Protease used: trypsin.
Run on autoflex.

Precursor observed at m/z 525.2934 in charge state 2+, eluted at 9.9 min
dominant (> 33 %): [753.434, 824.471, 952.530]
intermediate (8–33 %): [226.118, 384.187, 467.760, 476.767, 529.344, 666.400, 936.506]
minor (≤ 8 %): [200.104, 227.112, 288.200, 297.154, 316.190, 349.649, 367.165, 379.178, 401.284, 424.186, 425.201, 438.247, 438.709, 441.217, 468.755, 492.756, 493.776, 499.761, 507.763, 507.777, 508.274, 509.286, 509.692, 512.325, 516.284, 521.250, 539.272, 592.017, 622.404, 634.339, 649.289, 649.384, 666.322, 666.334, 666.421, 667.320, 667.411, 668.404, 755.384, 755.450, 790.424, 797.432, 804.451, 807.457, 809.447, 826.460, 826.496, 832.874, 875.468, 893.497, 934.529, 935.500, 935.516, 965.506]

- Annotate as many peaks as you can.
  288.200,y2
401.284,y3
529.344,y4
666.400,y5
753.434,y6
824.471,y7
952.530,y8
476.767,y8++
226.118,b2
297.154,b3
384.187,b4
521.250,b5
875.468,b8
935.500,y8-NH3
467.760,y8-H2O++
367.165,b4-NH3
516.284,parent-H2O++
200.104,int(QA)

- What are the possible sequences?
  PQASHQLLR, probability 99%

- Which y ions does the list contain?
  y2, y3, y4, y5, y6, y7 and y8.

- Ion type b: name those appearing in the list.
  b2, b3, b4, b5 and b8.

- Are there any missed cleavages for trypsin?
  No site was missed.

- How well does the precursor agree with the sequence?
  The theoretical value, m/z 525.2962, yields a relative error of -5.3 ppm.